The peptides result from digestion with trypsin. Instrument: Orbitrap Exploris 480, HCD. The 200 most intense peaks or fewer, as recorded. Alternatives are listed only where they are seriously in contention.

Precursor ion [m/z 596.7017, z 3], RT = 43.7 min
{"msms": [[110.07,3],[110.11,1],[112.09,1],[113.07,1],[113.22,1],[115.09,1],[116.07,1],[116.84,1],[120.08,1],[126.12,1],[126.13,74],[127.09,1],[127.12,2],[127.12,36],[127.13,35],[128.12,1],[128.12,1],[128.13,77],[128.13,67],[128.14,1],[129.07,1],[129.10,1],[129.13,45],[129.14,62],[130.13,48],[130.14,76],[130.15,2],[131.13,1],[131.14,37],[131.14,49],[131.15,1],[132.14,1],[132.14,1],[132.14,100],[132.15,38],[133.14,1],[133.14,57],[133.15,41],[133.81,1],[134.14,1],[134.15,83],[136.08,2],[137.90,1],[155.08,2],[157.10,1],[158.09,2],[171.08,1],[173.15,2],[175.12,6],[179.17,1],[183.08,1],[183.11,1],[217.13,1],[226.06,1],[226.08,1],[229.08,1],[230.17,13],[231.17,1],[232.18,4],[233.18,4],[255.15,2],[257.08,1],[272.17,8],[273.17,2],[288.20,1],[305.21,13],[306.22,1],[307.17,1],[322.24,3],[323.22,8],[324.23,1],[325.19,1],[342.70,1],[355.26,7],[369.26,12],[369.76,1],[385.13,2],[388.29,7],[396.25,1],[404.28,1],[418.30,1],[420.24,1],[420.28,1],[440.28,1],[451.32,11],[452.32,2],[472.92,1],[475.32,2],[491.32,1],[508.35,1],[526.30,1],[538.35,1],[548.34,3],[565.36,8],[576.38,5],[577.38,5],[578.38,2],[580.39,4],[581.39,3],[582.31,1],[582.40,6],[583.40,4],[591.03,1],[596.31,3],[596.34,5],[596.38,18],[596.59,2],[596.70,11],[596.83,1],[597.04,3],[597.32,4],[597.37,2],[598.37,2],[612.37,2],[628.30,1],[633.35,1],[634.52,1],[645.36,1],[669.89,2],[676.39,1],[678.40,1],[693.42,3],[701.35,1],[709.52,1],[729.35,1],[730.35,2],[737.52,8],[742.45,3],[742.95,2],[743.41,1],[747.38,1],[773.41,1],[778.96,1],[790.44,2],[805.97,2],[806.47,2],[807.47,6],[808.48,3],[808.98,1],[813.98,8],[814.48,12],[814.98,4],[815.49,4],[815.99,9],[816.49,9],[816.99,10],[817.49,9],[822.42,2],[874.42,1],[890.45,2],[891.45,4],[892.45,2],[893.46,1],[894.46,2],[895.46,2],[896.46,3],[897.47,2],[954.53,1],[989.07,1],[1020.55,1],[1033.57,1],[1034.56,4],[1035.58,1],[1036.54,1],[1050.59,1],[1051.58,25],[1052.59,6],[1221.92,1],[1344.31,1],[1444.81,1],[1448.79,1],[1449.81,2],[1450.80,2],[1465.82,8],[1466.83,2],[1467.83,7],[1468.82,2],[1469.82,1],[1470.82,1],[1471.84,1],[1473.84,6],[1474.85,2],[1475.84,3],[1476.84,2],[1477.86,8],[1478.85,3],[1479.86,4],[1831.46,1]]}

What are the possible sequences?
(tmtpro)-K(tmtpro)PFNQNK(tmtpro) (near certain, 99%)

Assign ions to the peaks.
F immonium: 120.08
reporter: 126.12
reporter: 126.13
reporter: 127.12
reporter: 127.12
reporter: 127.13
reporter: 128.12
reporter: 128.12
reporter: 128.13
reporter: 128.13
reporter: 128.14
reporter: 129.13
reporter: 129.14
reporter: 130.13
reporter: 130.14
reporter: 130.15
reporter: 131.13
reporter: 131.14
reporter: 131.14
reporter: 131.15
reporter: 132.14
reporter: 132.14
reporter: 132.14
reporter: 132.15
reporter: 133.14
reporter: 133.14
reporter: 133.15
reporter: 134.14
reporter: 134.15
tag ion: 305.21
tag ion M+1: 306.22
b1^2+: 369.26
b1^2+ M+1: 369.76
y1: 451.32
y1 M+1: 452.32
b3^2+: 491.32
y6^2+: 526.30
b4^2+: 548.34
y2: 565.36
parent-NH3^3+: 591.03
parent^3+: 596.70
parent^3+ M+1: 597.04
parent^3+ M+2: 597.37
b5^2+: 612.37
y3-NH3: 676.39
y3: 693.42
a1: 709.52
b1: 737.52
y4-NH3: 790.44
y4: 807.47
y4 M+1: 808.48
y5: 954.53
y6-NH3: 1034.56
y6: 1051.58
y6 M+1: 1052.59

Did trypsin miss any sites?
Missed cleavages: none.

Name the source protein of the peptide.
Receptor-type tyrosine-protein phosphatase C (PTPRC, P08575), residues 674 to 680.